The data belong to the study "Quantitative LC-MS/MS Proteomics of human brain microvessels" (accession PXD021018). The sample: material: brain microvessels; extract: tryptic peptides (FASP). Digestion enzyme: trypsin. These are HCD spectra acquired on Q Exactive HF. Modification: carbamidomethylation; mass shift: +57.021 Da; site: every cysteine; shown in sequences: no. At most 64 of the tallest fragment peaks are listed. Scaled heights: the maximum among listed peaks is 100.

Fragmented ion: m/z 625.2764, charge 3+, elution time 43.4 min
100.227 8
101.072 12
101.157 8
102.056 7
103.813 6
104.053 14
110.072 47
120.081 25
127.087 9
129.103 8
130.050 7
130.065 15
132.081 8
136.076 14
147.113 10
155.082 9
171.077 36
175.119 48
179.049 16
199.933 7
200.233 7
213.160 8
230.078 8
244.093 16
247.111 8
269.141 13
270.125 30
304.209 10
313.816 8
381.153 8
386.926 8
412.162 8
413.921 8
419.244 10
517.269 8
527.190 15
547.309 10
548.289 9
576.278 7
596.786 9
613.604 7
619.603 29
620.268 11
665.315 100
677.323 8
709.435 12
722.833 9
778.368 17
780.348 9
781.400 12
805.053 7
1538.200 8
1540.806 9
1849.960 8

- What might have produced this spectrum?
  QWDDHREETEELMR
Confidence: very high

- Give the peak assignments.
  y1 at 175.119, y3 at 419.244, y4 at 548.289, y5 at 677.323, y6 at 778.368, y9 2+ at 596.786, y10 2+ at 665.315, y11 2+ at 722.833, y12 2+ at 780.348, b3-H2O at 412.162, b4-H2O at 527.190, a1 at 101.072, precursor-NH3 3+ at 619.603, immonium E at 102.056, immonium M at 104.053, immonium H at 110.072

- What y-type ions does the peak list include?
  y1, y3, y4, y5, y6, y9, y10, y11 and y12.

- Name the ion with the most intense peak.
  m/z 665.315 corresponds to y10 2+, i.e. the last 10 residues (HREETEELMR), charge 2+.

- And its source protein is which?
  Utrophin (UTRN, P46939), residues 2340 to 2353.

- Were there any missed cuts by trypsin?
  The sequence shows 1: after R6.